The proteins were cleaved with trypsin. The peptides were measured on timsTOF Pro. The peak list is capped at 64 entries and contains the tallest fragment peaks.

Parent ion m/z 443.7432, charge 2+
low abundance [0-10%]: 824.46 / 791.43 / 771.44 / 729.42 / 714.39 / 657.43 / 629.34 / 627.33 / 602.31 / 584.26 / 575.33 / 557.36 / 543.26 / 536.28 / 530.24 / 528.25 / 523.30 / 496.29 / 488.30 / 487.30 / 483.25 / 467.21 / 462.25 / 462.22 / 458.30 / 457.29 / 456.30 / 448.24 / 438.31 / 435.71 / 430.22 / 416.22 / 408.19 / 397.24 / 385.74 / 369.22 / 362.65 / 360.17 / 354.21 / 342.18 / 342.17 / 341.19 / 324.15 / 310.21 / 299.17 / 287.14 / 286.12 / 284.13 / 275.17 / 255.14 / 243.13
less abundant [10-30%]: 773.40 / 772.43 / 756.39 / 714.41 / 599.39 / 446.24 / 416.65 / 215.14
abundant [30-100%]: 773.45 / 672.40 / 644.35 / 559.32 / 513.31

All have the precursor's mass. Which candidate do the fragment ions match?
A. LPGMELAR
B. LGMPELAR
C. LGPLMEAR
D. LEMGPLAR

LEMGPLAR, choice D. b and y ion matches: 2 for A, 2 for B, 1 for C and 6 for D.

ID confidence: 99%
Peak annotations: 215.14 (a2+), 243.13 (b2+), 286.12 (int MGP), 456.30 (y4+), 496.29 (y5-NH3+), 513.31 (y5+), 528.25 (b5+), 627.33 (y6-NH3+), 644.35 (y6+), 773.40 (y7+)
Apparently also in the isolation window: ITLLSPSR, 2+, precursor 443.77. Ions: 446.24 (y4+), 559.32 (y5+), 672.40 (y6+), 773.45 (y7+)